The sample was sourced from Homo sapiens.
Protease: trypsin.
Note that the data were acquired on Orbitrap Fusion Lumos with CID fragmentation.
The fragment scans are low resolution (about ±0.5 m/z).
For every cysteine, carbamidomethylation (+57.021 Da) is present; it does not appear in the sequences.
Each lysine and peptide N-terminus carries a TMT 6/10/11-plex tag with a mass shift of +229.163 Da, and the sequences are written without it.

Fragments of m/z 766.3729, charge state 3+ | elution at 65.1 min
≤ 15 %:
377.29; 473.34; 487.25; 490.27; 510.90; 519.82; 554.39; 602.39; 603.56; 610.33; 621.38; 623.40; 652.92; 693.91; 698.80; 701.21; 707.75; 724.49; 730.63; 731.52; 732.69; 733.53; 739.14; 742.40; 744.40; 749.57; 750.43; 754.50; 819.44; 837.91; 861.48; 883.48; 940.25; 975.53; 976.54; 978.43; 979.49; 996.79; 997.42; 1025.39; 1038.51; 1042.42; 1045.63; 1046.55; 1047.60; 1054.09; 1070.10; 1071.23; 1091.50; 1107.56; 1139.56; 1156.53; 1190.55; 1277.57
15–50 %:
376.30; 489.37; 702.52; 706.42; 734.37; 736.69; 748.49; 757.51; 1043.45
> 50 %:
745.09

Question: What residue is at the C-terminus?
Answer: Lysine [K].

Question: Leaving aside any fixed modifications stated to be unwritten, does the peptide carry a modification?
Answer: Yes. On the peptide: oxidation on M12.

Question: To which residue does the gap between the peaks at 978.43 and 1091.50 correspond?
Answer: That is a gap of 113.07, so it matches leucine or isoleucine (L/I) (residue mass 113.08).

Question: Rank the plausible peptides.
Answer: ECEDSQLVSHLM[Oxidation]SCK
Probability correct: 0.99

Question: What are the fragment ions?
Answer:
376.30  y(1)
623.40  y(3)
883.48  y(5)
510.90  y(6) 2+
1107.56  y(7)
554.39  y(7) 2+
724.49  y(10) 2+
978.43  b(6)
1091.50  b(7)
1190.55  b(8)
1277.57  b(9)
707.75  b(10) 2+
837.91  b(12) 2+
698.80  b(10)-H2O 2+
377.29  y(1) iso1
979.49  b(6) iso1

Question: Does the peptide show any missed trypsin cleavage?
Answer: No, none.

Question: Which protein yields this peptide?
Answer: Probable ATP-dependent RNA helicase DDX60-like (DDX60L, Q5H9U9), residues 1550 to 1564; number of other genes with the same peptide: 1.

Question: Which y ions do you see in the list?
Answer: y1, y3, y5, y6, y7 and y10.